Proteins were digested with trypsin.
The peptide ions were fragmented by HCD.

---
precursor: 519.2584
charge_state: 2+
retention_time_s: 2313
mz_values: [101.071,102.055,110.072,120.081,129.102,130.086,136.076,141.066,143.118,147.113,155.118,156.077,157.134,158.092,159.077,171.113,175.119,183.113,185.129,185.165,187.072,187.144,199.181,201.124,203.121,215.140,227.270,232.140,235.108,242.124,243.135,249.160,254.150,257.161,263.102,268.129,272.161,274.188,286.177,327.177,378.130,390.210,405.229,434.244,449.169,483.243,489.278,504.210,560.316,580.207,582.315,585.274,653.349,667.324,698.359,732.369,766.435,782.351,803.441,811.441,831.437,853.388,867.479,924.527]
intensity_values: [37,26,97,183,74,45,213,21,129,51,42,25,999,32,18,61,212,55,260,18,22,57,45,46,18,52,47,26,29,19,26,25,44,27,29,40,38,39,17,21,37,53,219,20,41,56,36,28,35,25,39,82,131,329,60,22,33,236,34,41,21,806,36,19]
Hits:
1. AIADFDMVR: 99%
Mods: none
Chemical formula: C45H72N12O14S
Precursor mass error: +1.0 ppm
Bond coverage: 6 of 8
Neutral mass: 1036.502 Da
Cleavage: one end was not made by the enzyme
Order not fixed by the main ion series: A1-I2, F5-D6
Peak annotations: 175.119 y1 +R, 274.188 y2 +V, 405.229 y3 +M, 667.324 y5 +FD, 782.351 y6 +D, 853.388 y7 +A, 185.129 b2 +AI, 158.092 y1-NH3, 257.161 y2-NH3, 157.134 a2, 159.077 int. AD-CO, 187.072 int. AD, 235.108 int. DF-CO, 263.102 int. DF, 378.130 int. DFD, 449.169 int. ADFD, 120.081 F immonium